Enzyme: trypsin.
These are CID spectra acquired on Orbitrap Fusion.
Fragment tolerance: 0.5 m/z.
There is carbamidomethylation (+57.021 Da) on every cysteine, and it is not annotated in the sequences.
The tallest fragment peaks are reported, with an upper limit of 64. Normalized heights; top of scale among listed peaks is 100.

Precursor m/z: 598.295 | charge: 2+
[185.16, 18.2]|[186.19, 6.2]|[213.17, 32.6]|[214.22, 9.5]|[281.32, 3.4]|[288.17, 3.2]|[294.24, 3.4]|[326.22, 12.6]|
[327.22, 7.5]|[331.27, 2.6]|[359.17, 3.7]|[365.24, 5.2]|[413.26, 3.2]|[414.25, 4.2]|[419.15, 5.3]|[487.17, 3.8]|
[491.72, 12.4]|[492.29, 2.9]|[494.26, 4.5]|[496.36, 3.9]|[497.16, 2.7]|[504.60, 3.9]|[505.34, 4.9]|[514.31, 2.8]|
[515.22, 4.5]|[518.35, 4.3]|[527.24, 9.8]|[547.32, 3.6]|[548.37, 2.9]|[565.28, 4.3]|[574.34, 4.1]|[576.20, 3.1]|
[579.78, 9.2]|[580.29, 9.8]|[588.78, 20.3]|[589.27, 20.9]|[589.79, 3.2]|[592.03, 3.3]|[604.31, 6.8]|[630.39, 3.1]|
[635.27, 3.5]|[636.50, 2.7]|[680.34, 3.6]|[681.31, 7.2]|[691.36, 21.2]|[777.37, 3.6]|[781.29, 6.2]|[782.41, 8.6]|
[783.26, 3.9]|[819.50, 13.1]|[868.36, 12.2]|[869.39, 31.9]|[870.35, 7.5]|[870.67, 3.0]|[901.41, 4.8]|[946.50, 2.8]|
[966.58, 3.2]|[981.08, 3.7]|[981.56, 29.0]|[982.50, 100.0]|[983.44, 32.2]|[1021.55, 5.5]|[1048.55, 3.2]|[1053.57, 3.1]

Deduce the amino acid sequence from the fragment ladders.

Converting the precursor at m/z 598.295 (2+) to neutral mass gives 1194.575 Da.

Here is the y series, read from the C-terminus and starting from water plus a proton (19.018):
y2 288.17: +269.15 = a mass that would fit L/I + R
y3 419.15: +130.98 = M
y4 547.32: +128.17 = K/Q
y5 604.31: +56.99 = G
y6 691.36: +87.05 = S
y7 819.50: +128.14 = K/Q
y8 966.58: +147.08 = F
y9 1053.57: +86.99 = S
Taking the last y ion from MH+ leaves 142.01 = a mass that would fit A + A

Take a proton (1.007) as the start and read the b series from the N-terminus:
b ion 505.34: +504.33 = residues left unassigned
b ion 777.37: +272.03 = residues left unassigned
b ion 1021.55: +244.18 = a mass that would fit D + E, or F + P, or L/I + M, or M(+15.99) + P
Whole peptide (MH+, less water) minus the last b ion: 156.02 = R

The complement of y 288.17 lies 113.13 from b 1021.55: L/I

What the steps support is (142.01 Da)SF(K/Q)SG(K/Q)MLR; they leave the rest open. L stands for leucine or isoleucine, which have the same mass.

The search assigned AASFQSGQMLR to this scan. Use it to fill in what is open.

The gap of 142.01 is AA, calculated 142.074.
Calculated mass 1194.582 Da; observed 1194.575 Da.

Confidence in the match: high
Peaks accounted for:
mz,ion
288.17,y2+
359.17,b4-H2O+
419.15,y3+
487.17,b5-H2O+
505.34,b5+
527.24,y9++
547.32,y4+
574.34,b6-H2O+
589.27,precursor-H2O++
604.31,y5+
691.36,y6+
777.37,b8+
819.50,y7+
966.58,y8+
1021.55,b10+
1053.57,y9+